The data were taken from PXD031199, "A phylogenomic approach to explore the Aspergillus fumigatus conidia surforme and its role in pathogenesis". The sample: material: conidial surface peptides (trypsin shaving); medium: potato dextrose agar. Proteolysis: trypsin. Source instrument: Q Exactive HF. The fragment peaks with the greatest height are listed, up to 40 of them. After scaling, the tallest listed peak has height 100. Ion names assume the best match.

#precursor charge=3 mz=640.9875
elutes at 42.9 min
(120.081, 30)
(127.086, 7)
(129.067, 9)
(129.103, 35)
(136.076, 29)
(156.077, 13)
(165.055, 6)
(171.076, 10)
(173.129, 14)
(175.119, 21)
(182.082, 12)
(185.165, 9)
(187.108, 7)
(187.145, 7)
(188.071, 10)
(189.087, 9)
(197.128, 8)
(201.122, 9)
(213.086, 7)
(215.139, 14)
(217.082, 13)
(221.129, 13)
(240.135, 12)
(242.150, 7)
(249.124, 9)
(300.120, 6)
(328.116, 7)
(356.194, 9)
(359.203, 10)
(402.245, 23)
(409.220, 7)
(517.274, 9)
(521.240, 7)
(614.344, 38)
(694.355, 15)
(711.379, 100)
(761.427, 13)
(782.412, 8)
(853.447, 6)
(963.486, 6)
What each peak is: y1 +R = 175.119; y3 +NL = 402.245; y4 +D = 517.274; y6 +PP = 711.379; y6 2+ = 356.194; y7 +A = 782.412; y8 +A = 853.447; b2 +GA = 129.067; b3 +L = 242.150; y6-NH3 = 694.355; int(LT-CO) = 187.145; int(LT-H2O) = 197.128; int(PD) = 213.086; int(LT) = 215.139; int(TF-CO) = 221.129; int(AAP) = 240.135; int(TF) = 249.124; F immonium = 120.081
Call: GALTFEKSSM[Oxidation]AAPPDNLR
Posterior probability: 0.90
Modified residues: oxidation on M10
Formula: C82H133N23O28S
Calculated monoisotopic mass: 1919.9411 Da
Share of listed intensity explained: 52%
Measured neutral mass: 1919.941 Da
Peptide ends: one end was not made by the enzyme
Stretches of unproven order: G1-A2, T4-M10, N16-L17